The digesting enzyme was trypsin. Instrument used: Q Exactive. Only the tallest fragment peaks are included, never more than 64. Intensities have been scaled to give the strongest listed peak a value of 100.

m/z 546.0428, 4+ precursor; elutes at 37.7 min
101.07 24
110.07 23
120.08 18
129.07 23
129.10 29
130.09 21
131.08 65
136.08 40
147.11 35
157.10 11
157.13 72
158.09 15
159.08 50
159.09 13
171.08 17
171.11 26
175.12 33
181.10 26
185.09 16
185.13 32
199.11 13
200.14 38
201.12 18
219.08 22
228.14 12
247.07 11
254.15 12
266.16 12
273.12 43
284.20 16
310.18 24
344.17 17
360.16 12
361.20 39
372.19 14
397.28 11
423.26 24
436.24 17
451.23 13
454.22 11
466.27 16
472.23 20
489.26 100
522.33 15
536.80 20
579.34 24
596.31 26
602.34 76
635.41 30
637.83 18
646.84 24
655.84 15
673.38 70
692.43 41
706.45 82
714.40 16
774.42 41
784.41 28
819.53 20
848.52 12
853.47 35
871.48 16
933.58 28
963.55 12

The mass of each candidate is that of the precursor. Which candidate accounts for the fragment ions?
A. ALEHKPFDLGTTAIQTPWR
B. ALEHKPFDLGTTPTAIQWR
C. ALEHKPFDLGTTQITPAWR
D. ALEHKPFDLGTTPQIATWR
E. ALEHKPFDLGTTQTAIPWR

B, namely ALEHKPFDLGTTPTAIQWR.

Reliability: 99%
Peak assignments:
- 175.12: y1
- 361.20: y2
- 489.26: y3
- 602.34: y4
- 673.38: y5
- 774.42: y6
- 871.48: y7
- 436.24: y7++
- 185.13: b2
- 451.23: b4
- 655.84: b12++
- 158.09: y1-NH3
- 344.17: y2-NH3
- 472.23: y3-NH3
- 853.47: y7-H2O
- 596.31: b11-H2O++
- 646.84: b12-H2O++
- 157.13: a2
- 171.11: internal LG
- 181.10: internal TP-H2O
- 199.11: internal TP
- 266.16: internal HK
- 360.16: internal PFD
- 101.07: immonium Q
- 110.07: immonium H
- 120.08: immonium F
- 159.09: immonium W
Probable co-eluting peptide: SANIALVLYK/2 at m/z 546.33, with y1 147.11, b2 159.08, b3 273.12, y2 310.18, y3 423.26, y4 522.33, y5 635.41, y6 706.45